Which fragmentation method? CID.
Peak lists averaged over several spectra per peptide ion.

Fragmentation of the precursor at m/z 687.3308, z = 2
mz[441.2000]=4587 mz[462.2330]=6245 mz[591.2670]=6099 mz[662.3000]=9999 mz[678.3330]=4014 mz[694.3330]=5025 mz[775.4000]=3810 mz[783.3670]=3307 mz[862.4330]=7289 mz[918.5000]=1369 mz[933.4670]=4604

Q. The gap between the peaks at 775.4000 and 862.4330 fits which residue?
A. Gap of 87.0330 observed, consistent with residue mass 87.0320 for serine (S).

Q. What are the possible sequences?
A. Q[-17.0265]SLEASLAETEGR [99%]

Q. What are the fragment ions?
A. 441.20 (b4); 462.23 (y4); 591.27 (y5); 662.30 (y6); 678.33 (precursor-H2O++); 694.33 (b7-H2O); 775.40 (y7); 862.43 (y8); 933.47 (y9)

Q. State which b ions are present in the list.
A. b4.

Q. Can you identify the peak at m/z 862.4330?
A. m/z 862.4330 corresponds to y8, i.e. the last 8 residues (SLAETEGR), charge 1+.

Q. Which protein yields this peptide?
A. Keratin, type I cytoskeletal 10 (Krt10, Q6IFW6), residues 386 to 398.

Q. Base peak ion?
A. The identity of the m/z 662.3000 peak is y6: the last 6 residues (AETEGR), charge 1+.